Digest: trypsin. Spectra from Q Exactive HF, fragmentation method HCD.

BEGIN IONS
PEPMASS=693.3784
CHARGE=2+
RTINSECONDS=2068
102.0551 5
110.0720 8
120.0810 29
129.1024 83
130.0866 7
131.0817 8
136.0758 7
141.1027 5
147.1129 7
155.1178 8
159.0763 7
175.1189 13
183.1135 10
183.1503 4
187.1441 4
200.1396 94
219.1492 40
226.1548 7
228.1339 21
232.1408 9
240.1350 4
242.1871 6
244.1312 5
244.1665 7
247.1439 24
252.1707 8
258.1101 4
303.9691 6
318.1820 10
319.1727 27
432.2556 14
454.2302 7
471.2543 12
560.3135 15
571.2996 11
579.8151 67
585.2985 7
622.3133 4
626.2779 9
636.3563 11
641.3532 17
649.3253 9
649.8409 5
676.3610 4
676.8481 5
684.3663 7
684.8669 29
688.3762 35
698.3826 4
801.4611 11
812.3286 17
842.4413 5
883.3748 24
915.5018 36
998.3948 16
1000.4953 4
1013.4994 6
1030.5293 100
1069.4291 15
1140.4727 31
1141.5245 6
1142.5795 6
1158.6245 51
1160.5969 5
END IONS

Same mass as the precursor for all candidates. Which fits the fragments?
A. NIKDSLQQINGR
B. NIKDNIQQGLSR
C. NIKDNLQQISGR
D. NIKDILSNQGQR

C (NIKDNLQQISGR). b and y ions matched to peaks: 9 for A, 14 for B, 16 for C and 8 for D.

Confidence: 0.99
Fragment assignments:
* 1030.5293 = y9
* 200.1396 = a2
* 579.8151 = y10²⁺
* 1158.6245 = y10
* 915.5018 = y8
* 688.3762 = y6
* 684.8669 = p-NH3²⁺
* 319.1727 = y3
* 228.1339 = b2
* 560.3135 = y5
* 432.2556 = y4
* 175.1189 = y1
* 471.2543 = b4
* 571.2996 = y10-NH3²⁺
* 801.4611 = y7
* 636.3563 = y11²⁺
* 232.1408 = y2
* 684.3663 = p-H2O²⁺
* 454.2302 = b4-NH3
* 585.2985 = b5
* 1013.4994 = y9-NH3
* 242.1871 = int IK
* 244.1312 = int KD
* 698.3826 = b6
Likely also present: FVAADAGEYQC[+57.0215]R (2+), giving b2 247.1439, b3 318.1820, y7 883.3748, y8 998.3948, y10 1140.4727